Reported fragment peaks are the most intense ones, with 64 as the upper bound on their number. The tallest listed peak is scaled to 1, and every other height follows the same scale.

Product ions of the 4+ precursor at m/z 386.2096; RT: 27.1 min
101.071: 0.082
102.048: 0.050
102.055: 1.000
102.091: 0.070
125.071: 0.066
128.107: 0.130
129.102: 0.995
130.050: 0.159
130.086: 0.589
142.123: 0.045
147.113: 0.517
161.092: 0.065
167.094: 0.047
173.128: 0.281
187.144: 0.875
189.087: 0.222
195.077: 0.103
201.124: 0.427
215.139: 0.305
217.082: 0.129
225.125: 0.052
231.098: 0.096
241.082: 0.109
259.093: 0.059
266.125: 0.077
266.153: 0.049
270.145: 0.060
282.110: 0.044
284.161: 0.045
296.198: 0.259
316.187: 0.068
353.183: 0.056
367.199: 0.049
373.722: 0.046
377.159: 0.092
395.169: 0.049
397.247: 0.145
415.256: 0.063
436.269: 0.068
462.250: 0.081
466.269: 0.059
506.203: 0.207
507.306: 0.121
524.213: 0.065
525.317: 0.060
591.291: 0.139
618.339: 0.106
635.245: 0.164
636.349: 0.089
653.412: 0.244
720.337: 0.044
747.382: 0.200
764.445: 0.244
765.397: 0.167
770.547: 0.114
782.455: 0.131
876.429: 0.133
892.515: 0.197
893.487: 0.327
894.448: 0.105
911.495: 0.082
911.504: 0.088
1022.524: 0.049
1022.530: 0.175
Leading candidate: VTLTSEEEAH[Carbamidomethyl]LKK (weak, 45%) or VTLTSEEEAHLK[Carbamidomethyl]K (very weak, 25%)
These differ only in where the modification sits.
Fragment ions under the best match: immonium E at 102.055 | y1-H2O at 129.102 | y1-NH3 at 130.086 | y1 at 147.113 | a2 at 173.128 | b2 at 201.124 | b3-H2O at 296.198 | int(TLT) at 316.187 | int(EAH[Carbamidomethyl]-H2O) at 377.159 | int(EAH[Carbamidomethyl]) at 395.169 | b4-H2O at 397.247 | b4 at 415.256 | int(H[Carbamidomethyl]LK) at 436.269 | int(AH[Carbamidomethyl]LK) at 507.306 | int(EEAH[Carbamidomethyl]) at 524.213 | y5 at 653.412 | y6-H2O at 764.445 | y6 at 782.455 | y7-H2O at 893.487 | y7 at 911.495 | y8-H2O at 1022.524

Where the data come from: The study develops a visible light-driven photocatalytic conversion of tetrazoles into nitrile imines that react with carboxylic acids in water, used to label carboxylic acid residues in proteins. Purified model proteins (bovine serum albumin, aldolase, chymotrypsinogen, glutathione S-transferase) and a control versus probe-treated sample were analysed by mass spectrometry to identify labelled sites. The sample: material: aldolase protein. Digestion enzyme: trypsin. The spectra were recorded with HCD fragmentation.